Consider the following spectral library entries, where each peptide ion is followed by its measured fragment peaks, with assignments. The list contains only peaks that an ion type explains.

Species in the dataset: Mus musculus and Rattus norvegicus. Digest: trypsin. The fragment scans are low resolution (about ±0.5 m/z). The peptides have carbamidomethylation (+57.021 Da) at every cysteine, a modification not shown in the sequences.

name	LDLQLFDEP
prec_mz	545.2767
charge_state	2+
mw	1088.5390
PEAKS
201.10|357 <a2>
229.04|275 <b2>
245.11|113 <y2>
342.18|144 <b3 or y3-H2O>
360.18|345 <y3>
453.25|133 <b4-NH3>
470.26|424 <b4>
489.27|221 <y4-H2O>
507.25|1000 <y4>
583.34|937 <b5>
620.34|438 <y5>
730.45|920 <b6>
845.48|161 <b7>
861.51|430 <y7>
974.51|683 <b8>
END
Posterior probability: 0.99

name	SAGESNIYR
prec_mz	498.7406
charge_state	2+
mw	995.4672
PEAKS
159.00|141 <b2>
175.04|214 <y1>
216.08|75 <b3>
338.16|372 <y2>
345.06|244 <b4>
432.24|122 <b5>
451.25|190 <y3>
455.29|145 <y8^2>
565.31|253 <y4>
652.32|931 <y5>
659.28|134 <b7>
781.34|163 <y6>
822.29|80 <b8>
838.40|1000 <y7>
END
Posterior probability: 0.99

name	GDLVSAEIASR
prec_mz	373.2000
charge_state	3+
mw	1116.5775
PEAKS
173.01|87 <b2>
175.10|91 <y1>
223.61|130 <y4^2>
262.15|328 <y2>
286.13|217 <b3>
288.09|289 <y5^2>
333.23|1000 <y3>
336.98|119 <b7^2>
385.21|286 <b4>
416.73|207 <y8^2>
446.30|434 <y4>
454.26|45 <b5-H2O>
472.29|97 <b5>
473.39|208 <y9^2>
543.41|42 <b6>
575.35|186 <y5>
672.32|359 <b7>
733.45|92 <y7>
END
Posterior probability: 0.99

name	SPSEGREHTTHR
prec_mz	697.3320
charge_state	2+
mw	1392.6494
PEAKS
312.24|252 <y2>
383.31|118 <b4-H2O>
401.29|114 <b4>
497.37|757 <y8^2>
561.87|146 <y9^2>
596.25|234 <b6-H2O or y10-H2O^2>
614.43|134 <b6>
651.37|1000 <y5>
715.43|164 <a7>
762.41|270 <y6-H2O>
780.39|604 <y6>
976.54|313 <y8-NH3>
1064.48|205 <b10-H2O>
1201.66|110 <b11-H2O>
1219.63|624 <b11>
END
Posterior probability: 0.99

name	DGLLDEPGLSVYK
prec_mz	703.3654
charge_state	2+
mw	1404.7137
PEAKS
258.12|58 <a3>
286.12|201 <b3>
310.23|67 <y2>
399.25|118 <b4>
496.28|312 <y4>
514.35|125 <b5>
515.32|41 <b5 iso1>
609.47|33 <y5>
615.31|41 <a6>
617.40|42 <y11^2>
625.42|104 <b6-H2O>
643.30|249 <b6>
644.47|32 <b6 iso1>
666.51|63 <y6>
763.46|1000 <y7>
874.55|56 <y8-H2O>
892.53|356 <y8>
910.55|143 <b9>
1007.53|799 <y9>
1078.54|38 <b11-H2O>
1096.60|63 <b11>
1120.65|379 <y10>
1259.62|40 <b12>
END
Posterior probability: 0.99